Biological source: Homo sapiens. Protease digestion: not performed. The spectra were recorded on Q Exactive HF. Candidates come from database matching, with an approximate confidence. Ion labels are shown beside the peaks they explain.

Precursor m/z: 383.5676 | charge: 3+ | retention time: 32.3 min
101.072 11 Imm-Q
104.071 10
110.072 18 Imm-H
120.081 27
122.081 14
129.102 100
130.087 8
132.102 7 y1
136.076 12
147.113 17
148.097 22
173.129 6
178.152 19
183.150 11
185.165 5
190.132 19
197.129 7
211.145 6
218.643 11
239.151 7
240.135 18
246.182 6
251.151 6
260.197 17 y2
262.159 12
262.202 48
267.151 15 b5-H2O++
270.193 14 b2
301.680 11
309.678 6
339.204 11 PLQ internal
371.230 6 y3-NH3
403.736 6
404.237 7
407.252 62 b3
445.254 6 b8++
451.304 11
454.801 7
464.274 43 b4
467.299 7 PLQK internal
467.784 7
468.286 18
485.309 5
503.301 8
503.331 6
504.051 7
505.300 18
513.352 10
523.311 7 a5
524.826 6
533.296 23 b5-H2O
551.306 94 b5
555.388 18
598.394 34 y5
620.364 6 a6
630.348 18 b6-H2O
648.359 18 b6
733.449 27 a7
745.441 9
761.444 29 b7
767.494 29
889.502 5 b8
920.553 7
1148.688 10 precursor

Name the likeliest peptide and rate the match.
RIHGSPLQKL
Conf.: very strong, 99%

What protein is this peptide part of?
U3 small nucleolar ribonucleoprotein protein MPP10 (MPHOSPH10, O00566), residues 57 to 66.